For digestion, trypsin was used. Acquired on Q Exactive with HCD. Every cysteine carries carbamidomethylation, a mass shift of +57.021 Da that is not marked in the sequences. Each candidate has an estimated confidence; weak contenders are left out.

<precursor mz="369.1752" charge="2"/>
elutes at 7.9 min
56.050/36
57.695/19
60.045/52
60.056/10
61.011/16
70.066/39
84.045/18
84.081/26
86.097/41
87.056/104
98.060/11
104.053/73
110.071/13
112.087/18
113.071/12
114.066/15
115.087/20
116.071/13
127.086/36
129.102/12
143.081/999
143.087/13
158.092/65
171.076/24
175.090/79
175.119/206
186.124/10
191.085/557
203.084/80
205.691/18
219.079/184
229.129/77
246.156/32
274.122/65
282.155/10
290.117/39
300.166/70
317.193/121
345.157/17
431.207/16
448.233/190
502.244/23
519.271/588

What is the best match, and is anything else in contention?
* SMAMAAR 99%

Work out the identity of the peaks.
y1 175.119
y2 246.156
y3 317.193
y4 448.233
y5 519.271
b2 219.079
b3 290.117
y1-17 158.092
y2-17 229.129
y3-17 300.166
y4-17 431.207
y5-17 502.244
a1 60.045
a2 191.085
int. AA-28 115.087
int. AA 143.081
int. MA-28 175.090
int. MA 203.084
int. AMA 274.122
int. AMAA 345.157
Imm-M 104.053
Imm-R-17 112.087

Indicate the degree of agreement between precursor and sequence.
The m/z should be 369.1753 in theory, so the error is -0.2 ppm.

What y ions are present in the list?
y1, y2, y3, y4 and y5.

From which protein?
Myosin-9 (Myh9, Q8VDD5), residues 1606 to 1612.